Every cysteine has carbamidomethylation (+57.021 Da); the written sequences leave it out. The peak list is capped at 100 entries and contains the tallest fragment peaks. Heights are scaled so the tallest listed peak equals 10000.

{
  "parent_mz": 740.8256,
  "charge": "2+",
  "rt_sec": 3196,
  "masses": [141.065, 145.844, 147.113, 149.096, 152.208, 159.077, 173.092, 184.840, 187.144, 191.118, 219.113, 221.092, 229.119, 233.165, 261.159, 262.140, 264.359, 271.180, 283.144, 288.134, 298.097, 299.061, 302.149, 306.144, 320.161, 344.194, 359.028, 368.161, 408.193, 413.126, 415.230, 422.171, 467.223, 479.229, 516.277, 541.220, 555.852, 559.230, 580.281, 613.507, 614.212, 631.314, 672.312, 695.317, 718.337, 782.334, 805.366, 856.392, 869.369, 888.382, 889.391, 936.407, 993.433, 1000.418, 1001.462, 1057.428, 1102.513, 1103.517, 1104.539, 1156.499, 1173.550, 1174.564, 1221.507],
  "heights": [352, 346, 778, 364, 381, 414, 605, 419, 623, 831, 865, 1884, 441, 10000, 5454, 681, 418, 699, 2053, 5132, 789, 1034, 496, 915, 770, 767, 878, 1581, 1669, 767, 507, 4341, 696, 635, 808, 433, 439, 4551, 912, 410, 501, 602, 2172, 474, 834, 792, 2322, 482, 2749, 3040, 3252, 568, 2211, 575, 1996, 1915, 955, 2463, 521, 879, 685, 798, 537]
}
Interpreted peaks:
  147.113 y1
  408.193 y3
  479.229 y4
  580.281 y5
  782.334 y7
  869.369 y8
  1000.418 y9
  1057.428 y10
  261.159 b2
  344.194 y3-64
  415.230 y4-64
  516.277 y5-64
  718.337 y7-64
  805.366 y8-64
  936.407 y9-64
  993.433 y10-64
  1156.499 y11-64
  233.165 a2
  368.161 int FYG
Matches: {"LFYGMSSDTAM(ox)NK": "very high"}
Modified residues: oxidation on M11
Calculated mass: 1479.6374 Da
Explained intensity: 41%
Bonds covered: 9 of 12
Observed mass: 1479.637 Da
Probably co-isolated: GTFATLSELHCDK [z=2] - b2 159.077, y2 262.140, b3 306.144, y3 422.171, y4 559.230, y5 672.312

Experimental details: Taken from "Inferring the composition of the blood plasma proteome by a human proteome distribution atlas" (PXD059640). Sample from Homo sapiens. Protein cleavage by trypsin. Instrument and fragmentation method: Q Exactive, HCD.